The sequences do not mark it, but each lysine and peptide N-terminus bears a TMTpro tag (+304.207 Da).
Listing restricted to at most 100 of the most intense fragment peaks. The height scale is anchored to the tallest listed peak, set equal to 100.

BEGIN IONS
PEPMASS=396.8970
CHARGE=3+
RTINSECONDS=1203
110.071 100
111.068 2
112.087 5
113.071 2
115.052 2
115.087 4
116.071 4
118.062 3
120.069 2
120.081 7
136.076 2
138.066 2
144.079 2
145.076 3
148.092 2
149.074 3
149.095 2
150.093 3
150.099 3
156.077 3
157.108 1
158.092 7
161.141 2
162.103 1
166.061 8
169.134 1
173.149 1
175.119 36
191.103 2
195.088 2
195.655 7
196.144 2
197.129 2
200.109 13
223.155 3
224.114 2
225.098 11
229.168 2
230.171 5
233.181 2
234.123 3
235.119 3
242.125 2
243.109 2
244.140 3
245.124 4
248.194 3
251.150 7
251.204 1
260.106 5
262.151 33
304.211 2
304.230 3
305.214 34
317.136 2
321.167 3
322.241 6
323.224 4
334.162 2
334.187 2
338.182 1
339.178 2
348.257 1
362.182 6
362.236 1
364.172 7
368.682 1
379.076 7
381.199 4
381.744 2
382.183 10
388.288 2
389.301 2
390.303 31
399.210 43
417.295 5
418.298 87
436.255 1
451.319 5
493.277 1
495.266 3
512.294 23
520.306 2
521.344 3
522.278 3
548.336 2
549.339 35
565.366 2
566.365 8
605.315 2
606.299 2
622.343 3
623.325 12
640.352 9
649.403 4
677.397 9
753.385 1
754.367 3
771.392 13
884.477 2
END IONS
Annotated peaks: H immonium at 110.071, b(1) at 418.298, y(3) at 399.210, y(1) at 175.119, b(2) at 549.339, intact tag at 305.214, y(2) at 262.151, a(1) at 390.303, y(4) at 512.294, y(3)++ at 200.109, y(6) at 771.392, y(5)-NH3 at 623.325, internal HS at 225.098, y(3)-NH3 at 382.183, b(3) at 677.397, y(5) at 640.352, internal IH at 251.150, y(1)-NH3 at 158.092, R-NH3 immonium at 112.087, internal MQ at 260.106, y(2)-NH3 at 245.124, y(3)-H2O at 381.199, a(3) at 649.403, a(2) at 521.344, internal IH-CO at 223.155, y(5)-H2O at 622.343, y(4)-NH3 at 495.266, y(2)-H2O at 244.140, y(6)-NH3 at 754.367, y(3)-H2O++ at 191.103, internal IHS at 338.182, y(6)-H2O at 753.385, y(1)-H2O at 157.108
Candidate sequences:
  IMQIHSR (confident, 99%)
Monoisotopic mass: 1187.6770 Da | Mass error: -6.5 ppm | Intensity explained: 75% | Cleavages seen: 6 of 6 | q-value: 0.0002 | Observed mass: 1187.669 Da | Order not shown by the fragments: none

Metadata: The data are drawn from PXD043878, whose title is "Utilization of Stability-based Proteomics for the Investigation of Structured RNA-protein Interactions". Organism: Homo sapiens. The sample: strain: LNCaP; material: nuclear lysate. Enzyme used for proteolysis: trypsin. Acquisition details: instrument Orbitrap Exploris 480, fragmentation HCD.